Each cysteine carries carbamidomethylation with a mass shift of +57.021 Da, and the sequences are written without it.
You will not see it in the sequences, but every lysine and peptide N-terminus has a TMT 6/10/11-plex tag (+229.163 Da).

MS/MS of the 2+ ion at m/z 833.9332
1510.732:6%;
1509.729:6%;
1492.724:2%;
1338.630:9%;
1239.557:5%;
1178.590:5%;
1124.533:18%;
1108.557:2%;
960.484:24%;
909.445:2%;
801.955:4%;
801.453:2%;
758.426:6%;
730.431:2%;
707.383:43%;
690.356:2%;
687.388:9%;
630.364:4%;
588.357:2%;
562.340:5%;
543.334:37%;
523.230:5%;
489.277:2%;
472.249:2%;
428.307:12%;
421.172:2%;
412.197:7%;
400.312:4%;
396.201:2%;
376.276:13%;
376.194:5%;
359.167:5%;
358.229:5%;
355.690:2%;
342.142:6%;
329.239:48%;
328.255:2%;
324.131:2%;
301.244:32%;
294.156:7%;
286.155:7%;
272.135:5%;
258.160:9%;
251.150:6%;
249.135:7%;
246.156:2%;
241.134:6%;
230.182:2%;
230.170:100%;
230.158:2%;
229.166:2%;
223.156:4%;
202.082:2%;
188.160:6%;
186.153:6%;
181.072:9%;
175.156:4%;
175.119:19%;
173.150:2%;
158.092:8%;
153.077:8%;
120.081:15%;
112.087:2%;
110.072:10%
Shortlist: {"VVDSGASDFAISNR": 0.99}
Formula: C68[13C]4H116N19[15N]O25
Monoisotopic mass: 1665.8525 Da
Backbone bonds with an ion: 10 of 13
Measured neutral mass: 1665.852 Da
Residues the ladder does not order: S7-D8, F9-A10, S12-N13
Fragment matches: y1 +R (175.119) | y3 +SN (376.194) | y4 +I (489.277) | y6 +FA (707.383) | y8 +SD (909.445) | y11 +SGA (1124.533) | y12 +D (1239.557) | y13 +V (1338.630) | b1 +V (329.239) | b2 +V (428.307) | b3 +D (543.334) | b4 +S (630.364) | b5 +G (687.388) | b6 +A (758.426) | b8 +SD (960.484) | b10 +FA (1178.590) | y1-NH3 (158.092) | y2-NH3 (272.135) | y3-NH3 (359.167) | y4-NH3 (472.249) | y6-NH3 (690.356) | a1 (301.244) | a2 (400.312) | a6 (730.431) | int. SN (202.082) | int. ASDF (421.172) | immonium R-NH3 (112.087) | immonium F (120.081) | whole tag (230.170)

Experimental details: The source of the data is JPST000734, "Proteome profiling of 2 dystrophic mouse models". Derived from Mus musculus. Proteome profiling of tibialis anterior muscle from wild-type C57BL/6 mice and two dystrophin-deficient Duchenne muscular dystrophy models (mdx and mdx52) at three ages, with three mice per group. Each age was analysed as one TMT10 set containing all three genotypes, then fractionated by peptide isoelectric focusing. The sample: strain: C57BL/6 background; material: tibialis anterior muscle; health: mixed: healthy and Duchenne muscular dystrophy models; time: 16 weeks of age; multiplexed genotypes: wild type, mdx, mdx52 (3 mice each); fraction: IEF fraction 22. The peptides come from proteins digested with trypsin. MS instrument: Q Exactive | fragmentation: HCD.